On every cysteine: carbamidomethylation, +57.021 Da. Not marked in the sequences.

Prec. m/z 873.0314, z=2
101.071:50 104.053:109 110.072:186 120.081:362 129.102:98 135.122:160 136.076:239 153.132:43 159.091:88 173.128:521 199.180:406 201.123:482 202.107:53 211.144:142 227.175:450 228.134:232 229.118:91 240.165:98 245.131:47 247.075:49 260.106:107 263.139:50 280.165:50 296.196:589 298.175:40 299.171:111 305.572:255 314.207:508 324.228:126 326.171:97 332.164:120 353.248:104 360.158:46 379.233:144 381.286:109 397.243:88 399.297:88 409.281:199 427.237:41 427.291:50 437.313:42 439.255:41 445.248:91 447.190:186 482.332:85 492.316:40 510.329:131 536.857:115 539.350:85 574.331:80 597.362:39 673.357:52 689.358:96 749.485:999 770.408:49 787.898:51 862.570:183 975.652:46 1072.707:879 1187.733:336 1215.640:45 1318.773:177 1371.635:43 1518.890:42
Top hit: LLSLMDPLLPLSVLSK(+6), 99%
Modifications: a heavy SILAC label on K16
Molecular formula: C75[13C]6H143N17O22S
Theoretical neutral mass: 1744.0516 Da
Mass error: -1.9 ppm
Intensity explained: 75%
Bond coverage: 12 of 15
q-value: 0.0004
Protein: Hormone-sensitive lipase (Lipe, P54310)
Residues: 465-480
Organism: Mus musculus
Observed mass: 1744.048 Da
Assigned peaks: 153.132 = y1, 240.165 = y2, 353.248 = y3, 539.350 = y5, 749.485 = y7, 862.570 = y8, 975.652 = y9, 1072.707 = y10, 536.857 = y10²⁺, 1187.733 = y11, 1318.773 = y12, 1518.890 = y14, 227.175 = b2, 314.207 = b3, 427.291 = b4, 673.357 = b6, 770.408 = b7, 135.122 = y1-H2O, 296.196 = b3-H2O, 409.281 = b4-H2O, 199.180 = a2, 399.297 = a4, 173.128 = int. LS-CO, 201.123 = int. LS, 211.144 = int. PL, 245.131 = int. LM, 247.075 = int. MD, 280.165 = int. PLS-H2O, 298.175 = int. PLS, 324.228 = int. PLL, 326.171 = int. DPL, 332.164 = int. SLM, 360.158 = int. LMD, 397.243 = int. PLSV, 437.313 = int. LLPL, 439.255 = int. DPLL, 445.248 = int. LSLM, 447.190 = int. SLMD, 510.329 = int. PLSVL, 597.362 = int. PLSVLS, 104.053 = imm(M)

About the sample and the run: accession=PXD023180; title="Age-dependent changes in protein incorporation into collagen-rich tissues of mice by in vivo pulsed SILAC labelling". Sampled organism(s): Mus musculus. Proteins were subjected to digestion with trypsin. The spectra were recorded with HCD fragmentation.